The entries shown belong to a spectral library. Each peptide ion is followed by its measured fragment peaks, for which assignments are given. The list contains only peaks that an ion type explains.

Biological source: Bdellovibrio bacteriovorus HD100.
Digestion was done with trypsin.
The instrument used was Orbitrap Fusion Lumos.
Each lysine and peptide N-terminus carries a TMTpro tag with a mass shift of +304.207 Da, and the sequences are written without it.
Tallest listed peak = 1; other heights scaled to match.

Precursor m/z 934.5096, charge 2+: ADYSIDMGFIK
305.214 / 0.49 tag ion,
376.252 / 0.41 b1,
451.318 / 1.00 y1,
491.279 / 0.87 b2,
564.404 / 0.39 y2,
654.341 / 0.36 b3,
711.472 / 0.29 y3,
741.372 / 0.45 b4,
768.492 / 0.24 y4,
899.536 / 0.29 y5,
969.482 / 0.51 b6,
1014.568 / 0.28 y6
Estimated probability: 99%

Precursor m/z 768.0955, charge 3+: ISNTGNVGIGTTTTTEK
185.091 / 0.21 internal TT-H2O,
203.103 / 0.05 internal TT,
214.118 / 0.05 internal NV,
273.119 / 0.06 internal NTG,
305.213 / 0.16 tag ion,
390.304 / 0.05 a1,
418.297 / 0.43 b1,
451.319 / 0.83 y1,
505.331 / 0.12 b2,
562.350 / 0.09 y2-H2O,
580.362 / 0.78 y2,
619.371 / 0.44 b3,
681.409 / 0.69 y3,
720.420 / 0.25 b4,
759.425 / 0.07 b5-H2O,
777.440 / 0.31 b5,
782.457 / 0.64 y4,
863.490 / 0.10 a6,
883.504 / 0.44 y5,
891.484 / 1.00 b6,
962.562 / 0.11 a7,
984.552 / 0.25 y6,
990.550 / 0.50 b7,
1030.551 / 0.08 b8-NH3,
1047.574 / 0.72 b8,
1085.600 / 0.13 y7,
1124.610 / 0.09 y8-H2O,
1132.662 / 0.06 a9,
1142.617 / 0.23 y8,
1160.661 / 0.21 b9,
1217.679 / 0.09 b10,
1218.678 / 0.11 b10 iso1
Estimated probability: 99%

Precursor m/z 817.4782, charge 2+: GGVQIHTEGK
305.214 / 0.19 tag ion,
362.236 / 0.12 b1,
419.257 / 0.17 b2,
451.318 / 0.11 y1,
490.330 / 0.13 a3,
508.340 / 0.43 y2,
518.325 / 0.36 b3,
618.389 / 0.11 a4,
637.382 / 0.38 y3,
646.383 / 0.88 b4,
731.471 / 0.12 a5,
738.431 / 0.81 y4,
759.467 / 0.89 b5,
808.474 / 0.49 p-H2O²⁺,
857.479 / 0.10 y5-H2O,
868.531 / 0.16 a6,
875.490 / 1.00 y5,
896.526 / 0.58 b6,
988.574 / 0.23 y6,
997.572 / 0.23 b7,
1099.608 / 0.07 y7-NH3,
1108.601 / 0.06 b8-H2O,
1116.632 / 0.17 y7,
1126.615 / 0.32 b8,
1183.634 / 0.10 b9,
1272.719 / 0.08 y9
Estimated probability: 99%

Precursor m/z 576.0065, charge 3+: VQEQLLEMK
215.139 / 0.05 internal LE-CO,
227.175 / 0.03 internal LL,
240.097 / 0.08 internal QE-H2O,
243.133 / 0.10 internal LE,
258.108 / 0.12 internal QE,
305.214 / 0.09 tag ion,
376.287 / 0.06 a1,
404.282 / 0.61 b1,
451.319 / 0.72 y1,
504.345 / 0.02 a2,
532.340 / 0.77 b2,
582.359 / 0.69 y2,
633.388 / 0.06 a3,
644.356 / 0.04 b3-NH3,
661.383 / 0.47 b3,
693.391 / 0.11 y3-H2O,
711.401 / 0.47 y3,
761.446 / 0.12 a4,
771.430 / 0.02 b4-H2O,
789.441 / 1.00 b4,
806.478 / 0.02 y4-H2O,
824.485 / 0.25 y4,
874.532 / 0.05 a5,
885.497 / 0.02 b5-NH3,
902.525 / 0.33 b5,
937.571 / 0.04 y5,
1015.610 / 0.03 b6
Estimated probability: 99%

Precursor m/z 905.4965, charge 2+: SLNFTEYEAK
305.214 / 0.40 tag ion,
364.250 / 0.10 a1,
392.246 / 0.81 b1,
451.319 / 0.89 y1,
477.334 / 0.16 a2,
487.320 / 0.07 b2-H2O,
505.329 / 0.41 b2,
522.356 / 1.00 y2,
591.375 / 0.11 a3,
619.372 / 0.73 b3,
633.388 / 0.09 y3-H2O,
651.398 / 0.50 y3,
738.447 / 0.29 a4,
766.441 / 0.49 b4,
814.460 / 0.48 y4,
867.488 / 0.31 b5,
896.991 / 0.45 p-NH3²⁺,
943.506 / 0.23 y5,
944.509 / 0.24 y5 iso1,
978.517 / 0.07 b6-H2O,
979.522 / 0.09 b6-H2O iso1,
996.530 / 0.57 b6,
997.534 / 0.64 b6 iso1,
1044.551 / 0.26 y6,
1159.591 / 0.27 b7,
1160.594 / 0.36 b7 iso1,
1191.626 / 0.15 y7,
1271.619 / 0.09 b8-NH3,
1288.637 / 0.28 b8,
1305.650 / 0.16 y8,
1359.669 / 0.16 b9
Estimated probability: 99%